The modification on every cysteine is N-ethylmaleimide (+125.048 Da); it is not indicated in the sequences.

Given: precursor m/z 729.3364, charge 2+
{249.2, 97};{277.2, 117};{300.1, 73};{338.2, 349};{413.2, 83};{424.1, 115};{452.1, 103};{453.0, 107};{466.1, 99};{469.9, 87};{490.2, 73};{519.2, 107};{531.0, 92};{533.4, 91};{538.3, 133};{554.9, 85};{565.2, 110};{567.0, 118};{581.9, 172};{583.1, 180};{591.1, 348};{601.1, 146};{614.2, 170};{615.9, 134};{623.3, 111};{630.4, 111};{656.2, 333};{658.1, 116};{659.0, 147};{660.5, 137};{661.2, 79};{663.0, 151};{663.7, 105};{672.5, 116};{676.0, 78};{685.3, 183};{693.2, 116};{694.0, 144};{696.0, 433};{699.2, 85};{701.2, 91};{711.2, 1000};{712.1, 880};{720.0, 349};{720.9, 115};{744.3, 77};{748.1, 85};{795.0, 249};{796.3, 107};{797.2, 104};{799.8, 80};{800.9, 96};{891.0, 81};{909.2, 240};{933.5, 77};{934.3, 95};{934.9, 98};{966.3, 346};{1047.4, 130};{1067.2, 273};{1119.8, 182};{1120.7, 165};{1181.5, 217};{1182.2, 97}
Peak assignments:
338.2 y2 +YR
453.0 y3 +D
567.0 y4 +N
696.0 y5 +E
795.0 y6 +V
909.2 y7 +N
966.3 y8 +G
1067.2 y9 +T
1181.5 y10 +N
591.1 y10++
277.2 b2 +IY
663.0 b6
531.0 b5-H2O
744.3 b7-H2O
249.2 a2
720.0 parent-H2O++
Best hit: IYNTGNVENDYR (0.99)
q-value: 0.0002
Measured neutral mass: 1456.658 Da
Stretches of unproven order: I1-Y2, Y11-R12

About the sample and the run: Proteins were cut into peptides with trypsin. Spectra from Orbitrap Fusion Lumos, fragmentation method CID. MS2 resolution: low (0.5 m/z tolerance).